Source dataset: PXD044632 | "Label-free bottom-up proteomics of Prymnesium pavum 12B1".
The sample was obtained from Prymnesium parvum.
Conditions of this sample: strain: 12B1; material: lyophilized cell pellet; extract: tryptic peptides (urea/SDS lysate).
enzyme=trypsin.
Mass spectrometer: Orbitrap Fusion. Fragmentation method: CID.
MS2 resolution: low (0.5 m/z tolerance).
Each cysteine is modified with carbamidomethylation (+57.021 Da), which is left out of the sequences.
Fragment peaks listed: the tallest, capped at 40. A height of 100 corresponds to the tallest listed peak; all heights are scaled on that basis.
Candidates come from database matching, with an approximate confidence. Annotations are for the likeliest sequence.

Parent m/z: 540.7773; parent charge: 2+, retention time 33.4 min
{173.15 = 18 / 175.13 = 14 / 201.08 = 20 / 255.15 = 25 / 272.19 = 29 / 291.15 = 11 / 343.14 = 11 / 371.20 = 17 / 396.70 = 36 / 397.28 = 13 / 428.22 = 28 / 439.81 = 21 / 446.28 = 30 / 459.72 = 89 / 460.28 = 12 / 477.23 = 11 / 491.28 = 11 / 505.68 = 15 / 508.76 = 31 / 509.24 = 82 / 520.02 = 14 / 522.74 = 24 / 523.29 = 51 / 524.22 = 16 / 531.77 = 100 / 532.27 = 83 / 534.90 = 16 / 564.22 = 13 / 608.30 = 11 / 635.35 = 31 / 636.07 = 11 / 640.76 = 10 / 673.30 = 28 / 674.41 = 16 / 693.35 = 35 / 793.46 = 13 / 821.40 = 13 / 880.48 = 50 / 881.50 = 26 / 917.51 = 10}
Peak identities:
| m/z | ion |
|---|---|
| 531.77 | precursor-H2O++ |
| 880.48 | y10 |
| 635.35 | y7 |
| 446.28 | b5 |
| 673.30 | b8-H2O |
| 428.22 | b5-H2O |
| 881.50 | y10 13C |
| 201.08 | b2 |
| 173.15 | a2 |
| 674.41 | b8-H2O 13C |
| 397.28 | y9++ |
| 793.46 | y9 |
| 564.22 | y6 |
| 460.28 | y5-NH3 |
| 291.15 | y3 |
| 477.23 | y5 |
Possible sequences:
#1 SLSSAASSVSGK, 0.99
Modified residues: none
Molecular formula: C43H77N13O19
Share of listed intensity explained: 38%
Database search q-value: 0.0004
Organism: Prymnesium parvum
Measured neutral mass: 1079.540 Da
Residues the ladder does not order: S1-L2, S4-A5, S8-V9, S10-K12